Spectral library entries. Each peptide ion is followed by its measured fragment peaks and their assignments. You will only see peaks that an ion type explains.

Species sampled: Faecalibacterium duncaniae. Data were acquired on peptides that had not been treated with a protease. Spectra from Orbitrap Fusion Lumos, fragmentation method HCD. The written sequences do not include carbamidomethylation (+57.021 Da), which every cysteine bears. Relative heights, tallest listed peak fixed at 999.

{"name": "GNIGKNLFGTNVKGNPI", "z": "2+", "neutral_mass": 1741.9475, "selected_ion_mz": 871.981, "ms2": {"1515.817": [148, "b15 M+1"], "1514.814": [143, "b15"], "1497.791": [66, "b15-NH3"], "1458.812": [64, "y14"], "1401.779": [52, "b14 M+1"], "1400.771": [39, "b14"], "1343.749": [58, "b13"], "1273.696": [116, "y12"], "1256.673": [39, "y12-NH3"], "1215.654": [116, "b12"], "1198.633": [51, "b12-NH3"], "1197.641": [25, "b12-H2O"], "1187.659": [27, "a12"], "1159.652": [75, "y11"], "1116.590": [71, "b11"], "1046.564": [236, "y10"], "1029.543": [47, "y10-NH3"], "1002.545": [39, "b10"], "899.500": [177, "y9"], "882.477": [33, "y9-NH3"], "863.476": [90, "precursor-NH3 2+"], "844.473": [116, "b8"], "842.477": [32, "y8"], "827.448": [52, "b8-NH3"], "816.474": [25, "a8"], "786.955": [36, "y15 2+ M+1"], "786.452": [28, "y15 2+"], "758.413": [205, "b15 2+ M+1"], "757.911": [180, "b15 2+"], "749.401": [65, "b15-NH3 2+"], "741.429": [49, "y7"], "730.414": [50, "y14 2+ M+1"], "729.911": [46, "y14 2+"], "721.403": [33, "y14-NH3 2+"], "701.393": [65, "y13 2+"], "700.890": [59, "b14 2+"], "697.403": [161, "b7"], "692.382": [36, "b14-NH3 2+"], "680.378": [66, "b7-NH3"], "669.408": [48, "a7"], "627.386": [49, "y6"], "584.319": [136, "b6"], "567.293": [78, "b6-NH3"], "566.308": [56, "b6-H2O"], "528.317": [246, "y5"], "470.275": [53, "b5"], "453.248": [32, "b5-NH3"], "413.253": [56, "NIGK internal"], "399.237": [30, "NVKG internal"], "375.205": [25, "NLF internal"], "372.190": [61, "GTNV internal"], "343.200": [54, "y3"], "342.179": [94, "b4"], "326.173": [27, "y3-NH3"], "325.189": [25, "y3-H2O"], "325.152": [57, "b4-NH3"], "300.168": [102, "GKN internal"], "299.209": [57, "IGK internal"], "285.157": [111, "b3"], "273.121": [42, "GTN internal"], "257.162": [76, "a3"], "229.156": [999, "y2"], "228.172": [26, "VK internal"], "228.135": [44, "NI internal"], "200.140": [36, "NI-CO internal"], "186.124": [209, "GK internal"], "172.072": [313, "b2"], "155.046": [33, "b2-NH3"]}}
Estimated probability: 99%

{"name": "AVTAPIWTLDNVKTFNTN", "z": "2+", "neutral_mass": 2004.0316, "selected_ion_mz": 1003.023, "ms2": {"1663.856": [638, "y14 M+1"], "1662.855": [497, "y14"], "1645.834": [252, "y14-NH3"], "1644.841": [66, "y14-H2O"], "1565.797": [107, "y13"], "1453.719": [434, "y12 M+1"], "1452.716": [391, "y12"], "1435.697": [204, "y12-NH3"], "1434.710": [89, "y12-H2O"], "1266.636": [439, "y11"], "1249.614": [161, "y11-NH3"], "1248.626": [88, "y11-H2O"], "1165.589": [289, "y10"], "1148.571": [70, "y10-NH3"], "1052.505": [280, "y9"], "1035.481": [127, "y9-NH3"], "958.501": [70, "y17-H2O 2+"], "937.477": [185, "y8"], "920.459": [94, "y8-NH3"], "832.431": [105, "y14 2+ M+1"], "831.931": [76, "y14 2+"], "823.429": [238, "y7"], "726.383": [175, "PIWTLD internal"], "724.365": [562, "y6"], "707.341": [101, "y6-NH3"], "706.356": [65, "y6-H2O"], "611.357": [64, "PIWTL internal"], "553.336": [78, "b6"], "535.326": [69, "b6-H2O"], "468.262": [86, "APIW internal"], "440.252": [173, "b5"], "422.241": [122, "b5-H2O"], "397.224": [216, "PIW internal"], "383.230": [64, "TAPI internal"], "348.152": [79, "y3"], "343.198": [319, "b4"], "331.126": [62, "y3-NH3"], "330.142": [86, "y3-H2O"], "325.188": [678, "b4-H2O"], "315.204": [69, "a4"], "282.182": [106, "API internal"], "272.161": [797, "b3"], "270.145": [124, "TAP internal"], "254.150": [999, "b3-H2O"], "252.135": [68, "TAP-H2O internal"], "234.109": [214, "y2"], "216.098": [162, "y2-H2O"], "211.144": [412, "PI internal"], "183.149": [553, "PI-CO internal"], "173.092": [66, "TA internal"], "171.113": [526, "b2"], "169.097": [113, "AP internal"], "159.092": [179, "imm. W"], "155.082": [68, "TA-H2O internal"], "143.118": [350, "a2"], "133.061": [89, "y1"]}}
Estimated probability: 99%

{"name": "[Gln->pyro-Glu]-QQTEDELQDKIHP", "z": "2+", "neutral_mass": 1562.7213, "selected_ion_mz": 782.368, "ms2": {"1311.610": [335, "b11"], "1223.593": [285, "y10"], "1205.584": [127, "y10-H2O"], "1094.550": [999, "y9"], "850.481": [748, "y7"], "827.347": [154, "b7"], "773.862": [228, "precursor-NH3 2+"], "773.364": [219, "precursor-H2O 2+"], "737.396": [222, "y6"], "724.839": [271, "b12 2+"], "720.370": [394, "y6-NH3"], "719.386": [152, "y6-H2O"], "714.261": [266, "b6"], "696.252": [137, "b6-H2O"], "662.826": [159, "y11 2+"], "612.303": [168, "y10 2+"], "609.338": [922, "y5"], "585.217": [187, "b5"], "547.779": [244, "y9 2+"], "494.311": [263, "y4"], "494.273": [414, "DKIH internal"], "490.264": [140, "y8 2+"], "475.169": [179, "TEDE internal"], "470.190": [322, "b4"], "452.179": [603, "b4-H2O"], "379.247": [146, "KIH internal"], "372.188": [157, "QDK internal"], "366.215": [161, "y3"], "346.126": [264, "TED internal"], "341.147": [929, "b3"], "324.120": [208, "b3-NH3"], "323.136": [549, "b3-H2O"], "313.151": [123, "a3"], "253.130": [567, "y2"], "251.151": [251, "IH internal"], "245.077": [235, "ED internal"], "244.130": [407, "DK internal"], "242.150": [136, "LQ internal"], "240.099": [785, "b2"], "235.120": [354, "y2-H2O"], "231.098": [436, "TE internal"], "230.114": [138, "QT internal"], "213.088": [208, "TE-H2O internal"], "212.104": [198, "a2"], "203.103": [191, "TE-CO internal"], "116.071": [400, "y1"], "110.071": [713, "imm. H"], "102.055": [143, "imm. E"], "101.071": [171, "imm. Q"]}}
Estimated probability: 99%

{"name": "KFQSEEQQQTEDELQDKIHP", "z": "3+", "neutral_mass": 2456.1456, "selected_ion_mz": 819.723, "ms2": {"1607.687": [182, "b13"], "1478.644": [164, "b12"], "1452.700": [149, "y12"], "1363.616": [162, "b11"], "1324.641": [632, "y11"], "1234.573": [145, "b10"], "1223.595": [442, "y10"], "1206.582": [130, "a10"], "1171.552": [202, "b19 2+"], "1165.539": [257, "y19 2+ M+1"], "1165.039": [127, "y19 2+"], "1133.525": [383, "b9"], "1116.503": [238, "b9-NH3"], "1103.022": [349, "b18 2+"], "1091.508": [129, "y18 2+"], "1082.995": [132, "y18-NH3 2+"], "1027.972": [229, "y17 2+ M+1"], "1027.475": [155, "y17 2+"], "1005.467": [726, "b8"], "988.445": [228, "b8-NH3"], "877.408": [845, "b7"], "860.385": [201, "b7-NH3"], "859.393": [180, "b7-H2O"], "850.481": [306, "y7"], "814.052": [238, "precursor-NH3 3+"], "813.721": [120, "precursor-H2O 3+"], "749.349": [685, "b6"], "737.397": [374, "y6"], "731.333": [115, "b6-H2O"], "720.373": [141, "y6-NH3"], "662.825": [116, "y11 2+"], "620.306": [467, "b5"], "617.790": [140, "b10 2+"], "609.336": [292, "y5"], "609.279": [133, "b10-NH3 2+"], "602.297": [120, "b5-H2O"], "567.265": [120, "b9 2+"], "558.754": [124, "b9-NH3 2+"], "503.237": [148, "b8 2+"], "494.311": [266, "y4"], "494.273": [280, "DKIH internal"], "474.185": [181, "QSEE internal"], "439.208": [125, "b7 2+"], "404.231": [523, "b3"], "387.204": [122, "b3-NH3"], "386.220": [139, "b3-H2O"], "379.246": [154, "KIH internal"], "372.189": [139, "QDK internal"], "346.125": [192, "SEE internal"], "276.171": [305, "b2"], "276.135": [189, "FQ internal"], "258.109": [133, "EQ internal"], "257.125": [194, "QQ internal"], "253.130": [563, "y2"], "251.151": [138, "IH internal"], "245.077": [180, "ED internal"], "244.129": [198, "DK internal"], "240.098": [351, "EQ-H2O internal"], "235.119": [410, "y2-H2O"], "120.081": [183, "imm. F"], "116.071": [608, "y1"], "110.071": [999, "imm. H"]}}
Estimated probability: 99%

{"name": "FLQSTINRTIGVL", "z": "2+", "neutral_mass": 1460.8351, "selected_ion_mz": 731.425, "ms2": {"1331.751": [31, "b12 M+1"], "1330.753": [31, "b12"], "1315.779": [28, "y12 M+1"], "1314.775": [27, "y12"], "1231.683": [290, "b11"], "1214.657": [32, "b11-NH3"], "1201.693": [557, "y11"], "1184.672": [202, "y11-NH3"], "1183.682": [83, "y11-H2O"], "1174.661": [139, "b10"], "1146.666": [131, "a10"], "1073.634": [999, "y10"], "1061.578": [119, "b9"], "1055.623": [57, "y10-H2O"], "1033.579": [61, "a9"], "986.603": [373, "y9"], "960.538": [77, "b8"], "885.554": [345, "y8"], "772.470": [361, "y7"], "755.451": [27, "y7-NH3"], "754.459": [35, "y7-H2O"], "658.427": [83, "y6"], "592.345": [178, "y11-H2O 2+"], "559.290": [36, "b5-H2O"], "531.293": [53, "b9 2+"], "522.288": [34, "b9-H2O 2+"], "476.252": [30, "b4"], "389.220": [192, "b3"], "288.193": [29, "y3"], "272.162": [27, "TIG internal"], "270.182": [29, "y3-H2O"], "261.161": [336, "b2"], "242.151": [108, "LQ internal"], "233.166": [901, "a2"], "231.171": [96, "y2"], "216.099": [91, "QS internal"], "215.140": [42, "TI internal"], "198.088": [59, "QS-H2O internal"], "197.129": [27, "TI-H2O internal"], "187.145": [49, "TI-CO internal"], "157.098": [149, "GV internal"], "132.102": [119, "y1"], "129.102": [210, "GV-CO internal"], "120.081": [580, "imm. F"], "101.071": [336, "imm. Q"]}}
Estimated probability: 99%

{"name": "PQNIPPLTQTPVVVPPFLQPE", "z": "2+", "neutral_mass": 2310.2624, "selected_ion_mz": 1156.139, "ms2": {"1484.855": [440, "b14"], "1467.835": [104, "b14-NH3"], "1466.843": [63, "b14-H2O"], "1456.860": [40, "a14"], "1385.782": [168, "b13"], "1368.766": [27, "b13-NH3"], "1357.788": [23, "a13"], "1286.716": [55, "b12"], "1090.595": [176, "b10"], "1073.573": [54, "b10-NH3"], "1072.586": [31, "b10-H2O"], "989.547": [80, "b9"], "972.523": [20, "b9-NH3"], "926.504": [53, "y8"], "861.488": [55, "b8"], "827.434": [999, "y7"], "810.409": [41, "y7-NH3"], "760.439": [102, "b7"], "732.444": [28, "a7"], "730.381": [29, "y6"], "638.354": [172, "PPLTQT internal"], "583.327": [741, "PPFLQ internal"], "550.301": [36, "b5"], "537.307": [50, "PPLTQ internal"], "522.307": [21, "a5"], "486.273": [93, "PFLQ internal"], "455.267": [209, "PPFL internal"], "453.248": [137, "b4"], "425.252": [61, "a4"], "409.247": [43, "PPLT internal"], "373.173": [35, "y3"], "358.214": [40, "PFL internal"], "356.146": [22, "y3-NH3"], "355.163": [86, "y3-H2O"], "342.183": [148, "PPF internal"], "340.163": [122, "b3"], "296.198": [38, "PVV internal"], "245.129": [51, "PF internal"], "245.114": [673, "y2"], "226.119": [54, "b2"], "217.134": [28, "PF-CO internal"], "211.145": [22, "IP internal"], "209.093": [29, "b2-NH3"], "195.113": [21, "PP internal"], "148.061": [49, "y1"], "120.081": [40, "imm. F"]}}
Estimated probability: 99%